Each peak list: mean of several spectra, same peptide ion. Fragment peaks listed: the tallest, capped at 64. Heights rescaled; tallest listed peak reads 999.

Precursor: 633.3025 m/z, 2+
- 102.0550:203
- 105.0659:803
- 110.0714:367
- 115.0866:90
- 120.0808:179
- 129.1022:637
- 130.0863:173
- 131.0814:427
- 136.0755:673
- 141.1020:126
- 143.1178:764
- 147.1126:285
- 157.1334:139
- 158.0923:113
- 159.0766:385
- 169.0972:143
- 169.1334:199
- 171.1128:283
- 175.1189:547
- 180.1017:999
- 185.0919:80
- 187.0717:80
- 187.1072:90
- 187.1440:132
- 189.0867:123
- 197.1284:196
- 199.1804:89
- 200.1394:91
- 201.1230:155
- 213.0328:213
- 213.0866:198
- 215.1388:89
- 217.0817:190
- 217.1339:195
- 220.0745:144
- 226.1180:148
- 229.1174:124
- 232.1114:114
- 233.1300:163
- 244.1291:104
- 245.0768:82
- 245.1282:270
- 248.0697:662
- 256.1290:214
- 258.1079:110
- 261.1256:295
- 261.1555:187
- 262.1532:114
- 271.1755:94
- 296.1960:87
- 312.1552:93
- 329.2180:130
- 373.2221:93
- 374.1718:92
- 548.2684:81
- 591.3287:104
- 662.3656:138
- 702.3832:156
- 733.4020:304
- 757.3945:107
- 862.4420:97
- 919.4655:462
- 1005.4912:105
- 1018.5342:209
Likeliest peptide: SC(cam)VGEAAATMLR [99%]
Chemical formula: C50H88N16O18S2 | Bond coverage: 7 of 11 | From protein: Uncharacterized HTH-type transcriptional regulator YgbI (ygbI, P52598) | Location: 151-162
Ion assignments:
- y(1), 175.1189
- y(5), 591.3287
- y(6), 662.3656
- y(7), 733.4020
- y(8), 862.4420
- y(9), 919.4655
- y(10), 1018.5342
- b(2), 248.0697
- y(1)-NH3, 158.0923
- y(2)-NH3, 271.1755
- a(2), 220.0745
- immonium E, 102.0550

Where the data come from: Sample from Escherichia coli. Fragmentation mode: HCD.